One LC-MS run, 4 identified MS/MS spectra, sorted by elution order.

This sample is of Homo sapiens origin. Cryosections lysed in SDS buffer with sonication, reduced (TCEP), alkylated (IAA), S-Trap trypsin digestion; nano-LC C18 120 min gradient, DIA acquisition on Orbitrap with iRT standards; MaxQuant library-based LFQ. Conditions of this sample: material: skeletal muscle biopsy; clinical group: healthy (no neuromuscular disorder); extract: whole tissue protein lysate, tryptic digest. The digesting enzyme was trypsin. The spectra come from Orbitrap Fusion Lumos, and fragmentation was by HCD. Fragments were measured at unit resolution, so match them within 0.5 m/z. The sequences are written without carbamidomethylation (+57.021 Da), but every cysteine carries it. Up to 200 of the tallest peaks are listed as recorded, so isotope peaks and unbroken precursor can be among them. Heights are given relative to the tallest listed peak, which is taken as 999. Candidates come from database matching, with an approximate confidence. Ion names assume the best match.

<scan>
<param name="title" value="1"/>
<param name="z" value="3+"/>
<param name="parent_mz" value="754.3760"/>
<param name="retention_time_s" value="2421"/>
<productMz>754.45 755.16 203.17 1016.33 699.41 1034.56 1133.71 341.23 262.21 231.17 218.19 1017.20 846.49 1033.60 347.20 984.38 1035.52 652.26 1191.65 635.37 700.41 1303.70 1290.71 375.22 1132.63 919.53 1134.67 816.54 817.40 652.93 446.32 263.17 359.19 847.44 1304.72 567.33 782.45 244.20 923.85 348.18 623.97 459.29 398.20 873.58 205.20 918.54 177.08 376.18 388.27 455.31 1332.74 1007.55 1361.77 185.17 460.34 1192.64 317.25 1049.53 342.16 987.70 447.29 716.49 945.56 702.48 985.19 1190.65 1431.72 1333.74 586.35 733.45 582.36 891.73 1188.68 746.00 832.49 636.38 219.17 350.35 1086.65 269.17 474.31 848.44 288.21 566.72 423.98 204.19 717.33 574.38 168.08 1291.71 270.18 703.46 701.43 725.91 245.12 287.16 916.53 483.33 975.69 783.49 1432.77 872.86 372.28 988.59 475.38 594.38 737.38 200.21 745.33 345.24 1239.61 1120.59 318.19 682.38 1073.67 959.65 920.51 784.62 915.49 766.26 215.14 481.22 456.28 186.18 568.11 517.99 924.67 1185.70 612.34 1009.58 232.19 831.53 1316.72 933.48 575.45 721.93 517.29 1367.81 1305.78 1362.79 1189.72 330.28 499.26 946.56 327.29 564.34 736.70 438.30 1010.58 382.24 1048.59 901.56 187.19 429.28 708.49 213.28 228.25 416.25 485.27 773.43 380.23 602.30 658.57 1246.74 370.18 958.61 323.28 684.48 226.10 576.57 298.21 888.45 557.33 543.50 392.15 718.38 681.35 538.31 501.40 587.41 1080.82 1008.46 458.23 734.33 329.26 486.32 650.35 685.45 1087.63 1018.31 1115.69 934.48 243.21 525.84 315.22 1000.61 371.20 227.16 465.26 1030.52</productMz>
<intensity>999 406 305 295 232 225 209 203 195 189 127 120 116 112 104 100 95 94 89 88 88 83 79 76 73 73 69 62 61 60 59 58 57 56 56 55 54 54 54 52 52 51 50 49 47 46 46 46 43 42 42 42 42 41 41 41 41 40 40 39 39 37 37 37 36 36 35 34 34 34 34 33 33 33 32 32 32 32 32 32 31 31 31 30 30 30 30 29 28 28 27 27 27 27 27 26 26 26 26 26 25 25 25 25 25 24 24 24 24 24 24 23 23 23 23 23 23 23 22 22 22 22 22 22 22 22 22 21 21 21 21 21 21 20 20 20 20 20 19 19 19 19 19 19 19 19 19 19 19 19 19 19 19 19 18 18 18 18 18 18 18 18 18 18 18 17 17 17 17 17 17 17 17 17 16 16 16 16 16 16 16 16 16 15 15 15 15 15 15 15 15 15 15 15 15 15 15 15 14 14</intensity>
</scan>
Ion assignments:
y2 +PK 244.20
y3 +P 341.23
y4 +N 455.31
y6 +PM[+15.9949] 699.41
y6^2+ 350.35
y7 +F 846.49
y8 +V 945.56
y11 +DDQ 1303.70
y11^2+ 652.26
y12 +K 1431.72
y12^2+ 716.49
y14^2+ +TV 816.54
y18^2+ 987.70
y19^2+ +G 1016.33
b2 +TE 231.17
b3 +G 288.21
b4 +G 345.24
b5 +A 416.25
b6 +T 517.29
b10 958.61
b13 +DDQ 1316.72
b19^2+ 1009.58
y3-18 323.28
y4-17 438.30
y6-17 682.38
b5-18 398.20
b6-18 499.26
b7-18 612.34
a2 203.17
a4 317.25
a5 388.27
y6 iso1 700.41
y7 iso1 847.44
y8 iso1 946.56
y11 iso1 1304.72
y12 iso1 1432.77
Peptide: TEGGATLTVKDDQVFPM[+15.9949]NPPK
Posterior probability: 95%
Not ruled out: none
Modified residues: oxidation on M17
Monoisotopic mass: 2260.1045 Da

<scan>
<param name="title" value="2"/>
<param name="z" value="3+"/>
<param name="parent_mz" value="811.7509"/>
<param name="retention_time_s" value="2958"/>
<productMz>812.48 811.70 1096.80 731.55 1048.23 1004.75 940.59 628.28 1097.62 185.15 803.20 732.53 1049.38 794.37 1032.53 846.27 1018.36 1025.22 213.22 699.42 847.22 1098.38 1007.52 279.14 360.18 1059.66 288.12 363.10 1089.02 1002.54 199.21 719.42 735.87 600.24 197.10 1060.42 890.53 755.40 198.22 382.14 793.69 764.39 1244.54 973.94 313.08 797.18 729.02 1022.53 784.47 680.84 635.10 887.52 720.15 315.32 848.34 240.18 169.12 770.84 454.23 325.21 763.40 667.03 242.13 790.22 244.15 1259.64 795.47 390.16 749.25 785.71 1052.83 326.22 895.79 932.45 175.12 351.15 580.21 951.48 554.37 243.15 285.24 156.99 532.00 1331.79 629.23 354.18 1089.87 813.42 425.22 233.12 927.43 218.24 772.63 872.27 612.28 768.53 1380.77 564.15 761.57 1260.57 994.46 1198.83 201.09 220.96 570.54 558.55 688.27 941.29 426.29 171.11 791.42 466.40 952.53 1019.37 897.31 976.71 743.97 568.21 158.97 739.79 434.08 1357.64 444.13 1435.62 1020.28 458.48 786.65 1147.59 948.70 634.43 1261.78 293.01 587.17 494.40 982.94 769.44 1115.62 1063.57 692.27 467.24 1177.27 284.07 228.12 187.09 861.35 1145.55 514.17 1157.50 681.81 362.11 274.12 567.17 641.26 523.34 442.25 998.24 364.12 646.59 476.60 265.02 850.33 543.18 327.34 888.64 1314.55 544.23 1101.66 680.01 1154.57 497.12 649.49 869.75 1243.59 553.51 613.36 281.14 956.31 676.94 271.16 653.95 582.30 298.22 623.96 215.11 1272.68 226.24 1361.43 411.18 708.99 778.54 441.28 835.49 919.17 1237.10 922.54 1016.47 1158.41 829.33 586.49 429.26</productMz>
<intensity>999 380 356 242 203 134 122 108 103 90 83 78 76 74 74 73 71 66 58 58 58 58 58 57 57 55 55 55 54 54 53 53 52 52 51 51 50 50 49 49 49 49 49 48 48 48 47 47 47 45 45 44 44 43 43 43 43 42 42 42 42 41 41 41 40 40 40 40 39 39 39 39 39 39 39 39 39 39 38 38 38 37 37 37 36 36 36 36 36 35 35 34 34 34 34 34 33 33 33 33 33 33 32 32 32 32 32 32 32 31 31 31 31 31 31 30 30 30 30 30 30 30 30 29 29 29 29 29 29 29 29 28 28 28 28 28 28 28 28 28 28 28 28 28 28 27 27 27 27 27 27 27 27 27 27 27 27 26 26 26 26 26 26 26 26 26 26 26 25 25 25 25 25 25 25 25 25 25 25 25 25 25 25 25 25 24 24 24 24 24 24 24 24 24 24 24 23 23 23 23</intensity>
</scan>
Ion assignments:
y1 +R 175.12
y3 +KG 360.18
y12^2+ 680.01
y13^2+ +Y 761.57
y16^2+ +TGI 897.31
y17^2+ +S 940.59
y19^2+ +GA 1004.75
y20^2+ +S 1048.23
y21^2+ +P 1096.80
y21^3+ 731.55
b3 +AAV 242.13
b7 554.37
b8 +S 641.26
b19^2+ 951.48
b22^2+ +GDK 1101.66
Peptide: AAVPSGASTGIYEALELRDGDKGR
Posterior probability: 90%
Not ruled out: none
Modified residues: none
Monoisotopic mass: 2432.2296 Da

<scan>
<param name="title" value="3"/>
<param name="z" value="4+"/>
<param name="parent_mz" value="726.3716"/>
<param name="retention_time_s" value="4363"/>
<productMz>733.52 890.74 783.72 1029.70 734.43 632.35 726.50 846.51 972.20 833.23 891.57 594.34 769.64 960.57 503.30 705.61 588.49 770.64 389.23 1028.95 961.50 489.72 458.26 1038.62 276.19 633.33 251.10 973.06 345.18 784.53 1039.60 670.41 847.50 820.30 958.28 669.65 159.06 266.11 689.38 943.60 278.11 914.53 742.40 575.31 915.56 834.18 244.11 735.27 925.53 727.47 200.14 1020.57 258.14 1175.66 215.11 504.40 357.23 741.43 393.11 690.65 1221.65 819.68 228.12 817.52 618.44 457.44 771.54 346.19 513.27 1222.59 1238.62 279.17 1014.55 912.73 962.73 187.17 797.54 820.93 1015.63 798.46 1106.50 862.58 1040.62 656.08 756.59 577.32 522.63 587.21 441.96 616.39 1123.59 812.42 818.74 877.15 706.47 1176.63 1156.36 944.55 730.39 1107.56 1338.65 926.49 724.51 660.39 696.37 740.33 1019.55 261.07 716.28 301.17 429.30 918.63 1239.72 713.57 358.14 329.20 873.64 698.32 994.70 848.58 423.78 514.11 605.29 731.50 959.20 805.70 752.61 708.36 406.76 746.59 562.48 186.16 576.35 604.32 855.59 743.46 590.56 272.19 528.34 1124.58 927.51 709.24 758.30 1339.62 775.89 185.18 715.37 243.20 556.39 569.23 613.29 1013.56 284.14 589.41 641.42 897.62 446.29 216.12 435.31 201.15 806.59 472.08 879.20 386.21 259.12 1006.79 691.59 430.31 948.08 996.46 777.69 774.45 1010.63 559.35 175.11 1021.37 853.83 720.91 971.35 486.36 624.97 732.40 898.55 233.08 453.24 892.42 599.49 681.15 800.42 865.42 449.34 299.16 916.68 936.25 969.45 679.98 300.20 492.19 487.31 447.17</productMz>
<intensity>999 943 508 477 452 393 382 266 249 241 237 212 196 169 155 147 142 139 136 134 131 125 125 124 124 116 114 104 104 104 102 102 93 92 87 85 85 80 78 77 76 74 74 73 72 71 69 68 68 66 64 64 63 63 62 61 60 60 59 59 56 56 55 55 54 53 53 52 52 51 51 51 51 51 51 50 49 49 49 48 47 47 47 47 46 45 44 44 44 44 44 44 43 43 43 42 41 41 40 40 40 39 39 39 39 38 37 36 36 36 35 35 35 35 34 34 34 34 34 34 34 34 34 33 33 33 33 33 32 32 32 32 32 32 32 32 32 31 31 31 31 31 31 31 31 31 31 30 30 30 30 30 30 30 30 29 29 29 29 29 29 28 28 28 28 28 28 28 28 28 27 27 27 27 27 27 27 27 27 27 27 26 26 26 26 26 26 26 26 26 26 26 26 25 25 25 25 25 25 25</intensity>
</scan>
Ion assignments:
y2 +EK 276.19
y3 +L 389.23
y4 +W 575.31
y5 +G 632.35
y6 +T 733.52
y7 +I 846.51
y8 +N 960.57
y9 +Y 1123.59
y10 +D 1238.62
b2 +GK 186.16
b4 +AE 386.21
b6 +AH 594.34
b7 +F 741.43
b8 +A 812.42
b9 +L 925.53
b10 +I 1038.62
b11 +H 1175.66
b11^2+ 588.49
b13^2+ +YA 705.61
b14^3+ +G 489.72
b15^2+ +V 783.72
b16^2+ +V 833.23
b17^2+ +D 890.74
b18^2+ +Y 972.20
b19^2+ +N 1028.95
y11^2+ or b12^2+ 669.65
W immonium 159.06
y5 iso1 633.33
y6 iso1 734.43
y7 iso1 847.50
b9 iso1 926.49
y8 iso1 961.50
b10 iso1 1039.60
y9 iso1 1124.58
b11 iso1 1176.63
y10 iso1 1239.72
Peptide: GKAEAHFALIHYAGVVDYNITGWLEK
Posterior probability: 90%
Not ruled out: none
Modified residues: none
Monoisotopic mass: 2901.4814 Da

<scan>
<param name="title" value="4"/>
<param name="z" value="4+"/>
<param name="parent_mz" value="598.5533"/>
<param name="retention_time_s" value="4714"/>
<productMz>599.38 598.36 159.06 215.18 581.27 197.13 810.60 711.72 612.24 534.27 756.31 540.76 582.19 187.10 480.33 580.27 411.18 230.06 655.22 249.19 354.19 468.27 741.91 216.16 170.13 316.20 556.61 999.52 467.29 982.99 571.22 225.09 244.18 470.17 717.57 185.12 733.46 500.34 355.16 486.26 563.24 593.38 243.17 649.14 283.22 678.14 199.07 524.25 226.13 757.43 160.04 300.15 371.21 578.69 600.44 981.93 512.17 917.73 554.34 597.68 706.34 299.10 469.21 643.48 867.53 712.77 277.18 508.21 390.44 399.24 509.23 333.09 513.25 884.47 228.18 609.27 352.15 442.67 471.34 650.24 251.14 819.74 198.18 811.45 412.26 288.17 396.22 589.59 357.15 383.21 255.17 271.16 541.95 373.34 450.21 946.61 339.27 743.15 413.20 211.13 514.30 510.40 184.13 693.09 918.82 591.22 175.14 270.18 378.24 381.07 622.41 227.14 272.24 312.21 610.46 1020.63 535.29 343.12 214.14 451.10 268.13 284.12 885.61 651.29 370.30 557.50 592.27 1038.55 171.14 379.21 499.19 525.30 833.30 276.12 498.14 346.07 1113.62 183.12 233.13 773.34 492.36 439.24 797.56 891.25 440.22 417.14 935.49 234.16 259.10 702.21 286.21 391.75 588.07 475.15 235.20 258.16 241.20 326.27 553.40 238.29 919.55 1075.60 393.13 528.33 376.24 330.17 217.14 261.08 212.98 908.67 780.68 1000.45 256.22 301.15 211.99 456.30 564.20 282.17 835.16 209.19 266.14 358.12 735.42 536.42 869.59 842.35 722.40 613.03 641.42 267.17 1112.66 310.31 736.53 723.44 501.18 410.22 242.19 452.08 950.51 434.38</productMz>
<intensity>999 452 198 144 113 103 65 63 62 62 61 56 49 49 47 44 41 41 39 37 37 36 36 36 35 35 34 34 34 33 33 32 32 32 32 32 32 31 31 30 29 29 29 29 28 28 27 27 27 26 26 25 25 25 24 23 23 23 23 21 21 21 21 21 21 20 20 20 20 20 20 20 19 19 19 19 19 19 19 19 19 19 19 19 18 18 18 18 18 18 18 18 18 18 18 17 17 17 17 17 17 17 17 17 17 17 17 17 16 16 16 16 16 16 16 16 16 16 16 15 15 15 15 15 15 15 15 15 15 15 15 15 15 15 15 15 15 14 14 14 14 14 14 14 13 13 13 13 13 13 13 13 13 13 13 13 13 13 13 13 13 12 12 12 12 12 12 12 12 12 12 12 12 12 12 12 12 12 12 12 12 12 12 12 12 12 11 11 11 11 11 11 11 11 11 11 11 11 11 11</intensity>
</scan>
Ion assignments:
y2 +EK 276.12
y3 +G 333.09
y4 +F 480.33
y5 +E 609.27
y6 +F 756.31
y7 +K 884.47
y8 +D 999.52
y9 +I 1112.66
y11^2+ +LE 678.14
y12^2+ +Q 741.91
y13^2+ +H 810.60
y15^2+ +TL 917.73
y15^3+ 612.24
b2 +EL 243.17
a2 215.18
W immonium 159.06
y6 iso1 757.43
y8 iso1 1000.45
Peptide: ELWETLHQLEIDKFEFGEK
Posterior probability: 99%
Not ruled out: none
Modified residues: none
Monoisotopic mass: 2390.1794 Da